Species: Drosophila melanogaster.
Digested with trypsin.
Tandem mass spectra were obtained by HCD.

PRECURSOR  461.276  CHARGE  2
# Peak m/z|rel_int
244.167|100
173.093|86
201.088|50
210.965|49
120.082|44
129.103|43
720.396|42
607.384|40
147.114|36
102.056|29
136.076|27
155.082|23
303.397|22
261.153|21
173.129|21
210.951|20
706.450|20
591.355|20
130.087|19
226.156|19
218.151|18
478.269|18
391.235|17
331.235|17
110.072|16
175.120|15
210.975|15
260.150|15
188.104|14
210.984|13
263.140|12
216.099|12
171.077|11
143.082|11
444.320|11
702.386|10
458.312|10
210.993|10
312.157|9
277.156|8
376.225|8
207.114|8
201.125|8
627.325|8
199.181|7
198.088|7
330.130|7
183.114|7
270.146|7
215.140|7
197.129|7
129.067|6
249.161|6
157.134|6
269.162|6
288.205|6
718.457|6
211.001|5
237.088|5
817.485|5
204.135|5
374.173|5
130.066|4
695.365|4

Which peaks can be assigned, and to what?
129.103: y1-18
130.087: y1-17
136.076: imm Y
147.114: y1
188.104: a2
198.088: b2-18
201.125: y2-17
216.099: b2
218.151: y2
331.235: y3
444.320: y4
607.384: y5
706.450: y6

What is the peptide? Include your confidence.
NTVYLLAK [0.99]
Likely co-fragmented peptide: AEELSFPK, charge 2, m/z 460.74; its peaks: b2 201.088, y2 244.167, b3 330.130, y3 391.235, y4 478.269, y5 591.355, y6 720.396